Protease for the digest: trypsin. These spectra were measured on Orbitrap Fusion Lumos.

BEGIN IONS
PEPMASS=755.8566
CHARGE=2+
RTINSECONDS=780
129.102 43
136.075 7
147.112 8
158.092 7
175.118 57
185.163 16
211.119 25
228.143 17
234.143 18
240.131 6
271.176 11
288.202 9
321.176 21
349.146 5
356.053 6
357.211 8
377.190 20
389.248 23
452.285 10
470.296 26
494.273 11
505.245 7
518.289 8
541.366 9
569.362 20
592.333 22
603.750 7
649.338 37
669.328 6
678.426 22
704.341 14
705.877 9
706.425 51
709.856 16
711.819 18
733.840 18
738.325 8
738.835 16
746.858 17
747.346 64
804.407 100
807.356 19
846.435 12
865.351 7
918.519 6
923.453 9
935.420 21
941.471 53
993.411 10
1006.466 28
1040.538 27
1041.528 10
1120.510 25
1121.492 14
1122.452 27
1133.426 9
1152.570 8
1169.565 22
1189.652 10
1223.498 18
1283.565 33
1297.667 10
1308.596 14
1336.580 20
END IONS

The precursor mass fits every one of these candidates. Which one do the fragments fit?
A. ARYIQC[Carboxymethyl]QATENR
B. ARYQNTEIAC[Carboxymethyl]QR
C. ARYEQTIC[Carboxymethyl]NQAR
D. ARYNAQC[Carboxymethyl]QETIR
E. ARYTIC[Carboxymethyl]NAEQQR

D
b and y ion matches: 5 for A, 5 for B, 5 for C, 17 for D and 5 for E.

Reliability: very strong, 99%
Peak annotations: 136.075 -> imm(Y); 158.092 -> y1-NH3; 175.118 -> y1; 211.119 -> b2-NH3; 228.143 -> b2; 271.176 -> y2-NH3; 288.202 -> y2; 349.146 -> internal YNA; 389.248 -> y3; 505.245 -> b4; 518.289 -> y4; 603.750 -> b10-NH3++; 704.341 -> b6; 711.819 -> y11-NH3++; 746.858 -> precursor-H2O++; 747.346 -> precursor-NH3++; 807.356 -> y6; 865.351 -> b7; 935.420 -> y7; 993.411 -> b8; 1006.466 -> y8; 1120.510 -> y9; 1122.452 -> b9; 1223.498 -> b10; 1283.565 -> y10; 1308.596 -> a11; 1336.580 -> b11